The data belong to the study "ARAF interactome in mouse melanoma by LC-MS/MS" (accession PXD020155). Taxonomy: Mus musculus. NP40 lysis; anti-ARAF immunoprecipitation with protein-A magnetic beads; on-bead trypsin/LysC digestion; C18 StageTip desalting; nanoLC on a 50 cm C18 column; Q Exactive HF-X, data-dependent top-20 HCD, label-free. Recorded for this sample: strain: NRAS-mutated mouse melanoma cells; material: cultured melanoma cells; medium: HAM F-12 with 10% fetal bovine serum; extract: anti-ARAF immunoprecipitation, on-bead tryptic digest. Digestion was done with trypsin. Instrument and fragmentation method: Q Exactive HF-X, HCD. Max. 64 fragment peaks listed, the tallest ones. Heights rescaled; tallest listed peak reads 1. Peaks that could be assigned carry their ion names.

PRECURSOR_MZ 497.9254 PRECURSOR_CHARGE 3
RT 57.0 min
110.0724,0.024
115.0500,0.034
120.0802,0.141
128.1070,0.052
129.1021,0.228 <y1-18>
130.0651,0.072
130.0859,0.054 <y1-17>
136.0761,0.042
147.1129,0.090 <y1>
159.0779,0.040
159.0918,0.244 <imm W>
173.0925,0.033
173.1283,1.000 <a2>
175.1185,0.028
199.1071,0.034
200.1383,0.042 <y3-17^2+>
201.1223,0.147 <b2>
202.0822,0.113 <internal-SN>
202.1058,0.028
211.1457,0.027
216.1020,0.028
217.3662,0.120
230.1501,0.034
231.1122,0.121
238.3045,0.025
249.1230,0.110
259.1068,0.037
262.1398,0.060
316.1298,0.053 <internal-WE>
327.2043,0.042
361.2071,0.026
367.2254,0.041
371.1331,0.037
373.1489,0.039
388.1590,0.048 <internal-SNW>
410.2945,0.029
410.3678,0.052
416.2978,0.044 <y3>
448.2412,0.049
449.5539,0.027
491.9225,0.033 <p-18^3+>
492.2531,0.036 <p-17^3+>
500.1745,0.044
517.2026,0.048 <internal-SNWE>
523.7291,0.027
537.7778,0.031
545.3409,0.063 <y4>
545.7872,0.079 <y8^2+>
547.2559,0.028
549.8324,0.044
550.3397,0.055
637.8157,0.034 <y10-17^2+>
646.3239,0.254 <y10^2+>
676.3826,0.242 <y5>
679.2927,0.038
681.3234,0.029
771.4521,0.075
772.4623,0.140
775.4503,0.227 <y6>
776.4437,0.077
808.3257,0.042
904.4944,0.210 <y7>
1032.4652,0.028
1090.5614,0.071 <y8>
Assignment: SISNWEVMERLK
Assignment confidence: very strong, 99%
Next best: none
PTMs: none
Calculated mass: 1490.7551 Da
Precursor error: -0.5 ppm
Species: Mus musculus
Neutral mass: 1490.754 Da